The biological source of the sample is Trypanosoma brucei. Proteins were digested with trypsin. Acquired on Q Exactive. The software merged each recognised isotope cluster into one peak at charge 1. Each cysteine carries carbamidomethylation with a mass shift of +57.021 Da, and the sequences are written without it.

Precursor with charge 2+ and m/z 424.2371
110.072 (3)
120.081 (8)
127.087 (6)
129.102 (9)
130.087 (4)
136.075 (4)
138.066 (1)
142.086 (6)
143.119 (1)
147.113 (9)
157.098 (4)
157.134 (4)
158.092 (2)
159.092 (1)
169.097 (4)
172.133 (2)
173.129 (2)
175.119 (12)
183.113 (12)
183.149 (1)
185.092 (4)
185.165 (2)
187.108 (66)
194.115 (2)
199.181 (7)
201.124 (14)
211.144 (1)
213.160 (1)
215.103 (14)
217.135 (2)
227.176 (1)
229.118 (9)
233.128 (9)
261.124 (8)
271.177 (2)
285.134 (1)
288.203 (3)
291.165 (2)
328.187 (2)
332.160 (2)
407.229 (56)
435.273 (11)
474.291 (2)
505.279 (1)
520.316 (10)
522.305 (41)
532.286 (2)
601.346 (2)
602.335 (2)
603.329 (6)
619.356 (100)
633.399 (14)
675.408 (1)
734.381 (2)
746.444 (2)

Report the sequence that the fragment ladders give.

The precursor's neutral mass is 846.460 Da, given m/z 424.2371 and charge 2+.

y ladder as read from the C-terminus, with water plus a proton (19.018) as the base:
y1 175.119: +156.101 = R
y2 288.203: +113.084 = L/I
y3 435.273: +147.070 = F
y4 522.305: +87.032 = S
y5 619.356: +97.051 = P
y6 734.381: +115.025 = D
Delta mass, final y ion to intact peptide (MH+): 113.09 = L/I

LDPSFLR is the matched peptide, and its calculated mass is 846.460 Da. The steps do not tell L from I, so the letters chosen there are not shown by the ladders.

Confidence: 99%
Peak annotations: 619.36 y5; 522.31 y4; 201.12 a2; 175.12 y1; 435.27 y3; 229.12 b2; 120.08 imm F; 157.10 PS-CO internal; 185.09 PS internal; 288.20 y2; 602.34 y5-NH3; 601.35 y5-H2O; 734.38 y6; 158.09 y1-NH3; 271.18 y2-NH3; 332.16 PSF internal; 505.28 y4-NH3